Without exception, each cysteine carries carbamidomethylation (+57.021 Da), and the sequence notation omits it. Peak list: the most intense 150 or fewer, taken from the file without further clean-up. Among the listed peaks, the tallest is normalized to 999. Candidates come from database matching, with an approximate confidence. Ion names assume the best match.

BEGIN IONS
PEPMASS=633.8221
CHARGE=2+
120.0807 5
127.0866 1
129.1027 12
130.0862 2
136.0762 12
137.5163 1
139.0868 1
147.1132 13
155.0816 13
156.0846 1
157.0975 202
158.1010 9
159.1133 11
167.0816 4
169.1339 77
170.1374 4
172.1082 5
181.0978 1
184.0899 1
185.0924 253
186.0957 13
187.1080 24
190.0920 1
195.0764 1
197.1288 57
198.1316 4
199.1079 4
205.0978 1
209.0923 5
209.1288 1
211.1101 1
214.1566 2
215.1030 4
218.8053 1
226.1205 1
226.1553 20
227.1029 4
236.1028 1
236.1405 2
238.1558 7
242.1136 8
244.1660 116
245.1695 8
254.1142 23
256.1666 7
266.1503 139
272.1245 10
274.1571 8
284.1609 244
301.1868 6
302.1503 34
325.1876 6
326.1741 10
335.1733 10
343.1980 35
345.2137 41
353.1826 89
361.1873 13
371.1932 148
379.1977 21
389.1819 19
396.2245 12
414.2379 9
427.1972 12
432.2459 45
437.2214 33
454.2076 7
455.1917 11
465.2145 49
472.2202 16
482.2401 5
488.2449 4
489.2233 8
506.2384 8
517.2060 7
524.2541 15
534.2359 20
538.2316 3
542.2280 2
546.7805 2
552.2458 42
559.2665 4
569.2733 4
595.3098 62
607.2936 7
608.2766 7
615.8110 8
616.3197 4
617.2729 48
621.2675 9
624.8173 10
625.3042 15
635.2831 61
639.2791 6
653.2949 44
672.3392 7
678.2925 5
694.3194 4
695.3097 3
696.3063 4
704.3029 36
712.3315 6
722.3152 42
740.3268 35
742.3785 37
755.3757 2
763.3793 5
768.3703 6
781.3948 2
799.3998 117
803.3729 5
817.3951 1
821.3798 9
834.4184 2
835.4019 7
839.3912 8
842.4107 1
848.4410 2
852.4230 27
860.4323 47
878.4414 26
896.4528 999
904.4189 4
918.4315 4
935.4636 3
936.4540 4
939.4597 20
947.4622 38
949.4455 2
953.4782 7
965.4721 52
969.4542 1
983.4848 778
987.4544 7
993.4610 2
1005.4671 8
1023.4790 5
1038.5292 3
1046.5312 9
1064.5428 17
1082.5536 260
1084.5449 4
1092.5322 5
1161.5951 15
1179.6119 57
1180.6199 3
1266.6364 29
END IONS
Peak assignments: 147.11 is y1, 244.17 is y2, 345.21 is y3, 432.25 is y4, 595.31 is y5, 742.38 is y6, 799.40 is y7, 896.45 is y8, 983.48 is y9, 1082.55 is y10, 1179.61 is y11, 185.09 is b2, 284.16 is b3, 371.19 is b4, 672.34 is b7, 835.40 is b8, 1023.48 is b10, 129.10 is y1-H2O, 130.09 is y1-NH3, 226.16 is y2-H2O, 414.24 is y4-H2O, 781.39 is y7-H2O, 878.44 is y8-H2O, 965.47 is y9-H2O, 1064.54 is y10-H2O, 1161.60 is y11-H2O, 167.08 is b2-H2O, 266.15 is b3-H2O, 353.18 is b4-H2O, 817.40 is b8-H2O, 904.42 is b9-H2O, 1005.47 is b10-H2O, 157.10 is a2, 256.17 is a3, 343.20 is a4, 624.82 is parent-H2O++, 625.30 is parent-NH3++, 1266.64 is parent, 127.09 is int. PG-CO, 155.08 is int. PG, 159.11 is int. VS-CO, 169.13 is int. PV-CO, 181.10 is int. TP-H2O, 187.11 is int. VS, 197.13 is int. PV, 199.11 is int. TP, 205.10 is int. GF, 242.11 is int. SPG, 302.15 is int. PGF, 389.18 is int. SPGF, 455.19 is int. GFYS, 465.21 is int. PGFY, 552.25 is int. PGFYS, 653.29 is int. PGFYST, 120.08 is imm. F, 136.08 is imm. Y, 156.08 is int. PG isotope, 158.10 is a2 isotope, 170.14 is int. PV-CO isotope, 186.10 is b2 isotope, 198.13 is int. PV isotope, 245.17 is y2 isotope, 1180.62 is y11 isotope
Candidates:
#1 SPVSPGFYSTPK	confident, 99%
Mods: none; Elemental formula: C59H87N13O18; Calculated monoisotopic mass: 1265.6292 Da; Matched intensity: 84%; Protein match: Talin-1 isoform X1 (LOC113499982, A0A7E5W6Y1); Position in protein: 3212-3223; Observed mass: 1265.630 Da; Order not fixed by the main ion series: none

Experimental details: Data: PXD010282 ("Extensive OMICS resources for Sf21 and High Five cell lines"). Organisms in this study: Spodoptera frugiperda and Trichoplusia ni. The digesting enzyme was trypsin. Fragment m/z values are singly charged equivalents where a charge could be assigned, and as recorded otherwise.